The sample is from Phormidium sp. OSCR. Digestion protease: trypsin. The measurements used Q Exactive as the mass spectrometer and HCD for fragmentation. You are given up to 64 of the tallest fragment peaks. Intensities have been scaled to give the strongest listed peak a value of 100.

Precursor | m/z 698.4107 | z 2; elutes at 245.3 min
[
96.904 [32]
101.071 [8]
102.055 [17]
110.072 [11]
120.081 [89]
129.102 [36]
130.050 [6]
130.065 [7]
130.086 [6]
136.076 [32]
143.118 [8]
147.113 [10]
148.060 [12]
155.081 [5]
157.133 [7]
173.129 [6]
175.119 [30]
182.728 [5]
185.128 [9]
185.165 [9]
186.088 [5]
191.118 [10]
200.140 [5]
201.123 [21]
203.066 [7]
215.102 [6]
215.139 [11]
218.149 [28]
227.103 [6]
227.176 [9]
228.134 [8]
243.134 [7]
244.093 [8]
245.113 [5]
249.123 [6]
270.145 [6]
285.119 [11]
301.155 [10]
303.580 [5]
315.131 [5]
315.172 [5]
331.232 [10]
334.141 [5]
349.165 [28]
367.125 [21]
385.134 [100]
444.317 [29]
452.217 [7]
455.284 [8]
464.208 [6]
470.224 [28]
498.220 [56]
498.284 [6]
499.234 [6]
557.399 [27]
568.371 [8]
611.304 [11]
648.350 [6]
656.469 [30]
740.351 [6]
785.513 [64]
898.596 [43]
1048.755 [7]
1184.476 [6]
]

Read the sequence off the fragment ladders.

Precursor record: m/z 698.4107 | charge 2+ | neutral mass 1394.807 Da.

y ladder from the C-terminus, baseline water + proton = 19.018:
y1 147.113: +128.095 = K
y2 218.149: +71.036 = A
y3 331.232: +113.083 = L/I
y4 444.317: +113.085 = L/I
y5 557.399: +113.082 = L/I
y6 656.469: +99.070 = V
y7 785.513: +129.044 = E
y8 898.596: +113.083 = L/I
Taking the last y ion from MH+ leaves 497.22 = a stretch that the mass alone does not identify

Starting from a proton (1.007), the b series reads from the N-terminus:
b ion 385.134: +384.127 = a stretch that the mass alone does not identify
b ion 498.220: +113.086 = L/I
b ion 611.304: +113.084 = L/I
b ion 740.351: +129.047 = E

So far the sequence reads [gap 384.127]LLEVLLLAK, with masses in place of the unread parts. L = Leu or Ile.

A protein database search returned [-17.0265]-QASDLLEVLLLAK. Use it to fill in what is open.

384.127 = [-17.0265]-QASD (calculated 384.128)
Peptide mass: 1394.802 Da (calculated).

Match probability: 99%
Labelled peaks: 101.071 = immonium Q, 102.055 = immonium E, 129.102 = y1-H2O+, 130.086 = y1-NH3+, 147.113 = y1+, 155.081 = a2+, 157.133 = internal LA-CO, 185.128 = internal LA, 200.140 = y2-H2O+, 201.123 = y2-NH3+, 203.066 = internal SD, 215.139 = internal LE-CO, 218.149 = y2+, 227.176 = internal LL, 243.134 = internal LE, 331.232 = y3+, 367.125 = b4-H2O+, 385.134 = b4+, 444.317 = y4+, 455.284 = internal LLEV, 470.224 = a5+, 498.220 = b5+, 557.399 = y5+, 611.304 = b6+, 656.469 = y6+, 740.351 = b7+, 785.513 = y7+, 898.596 = y8+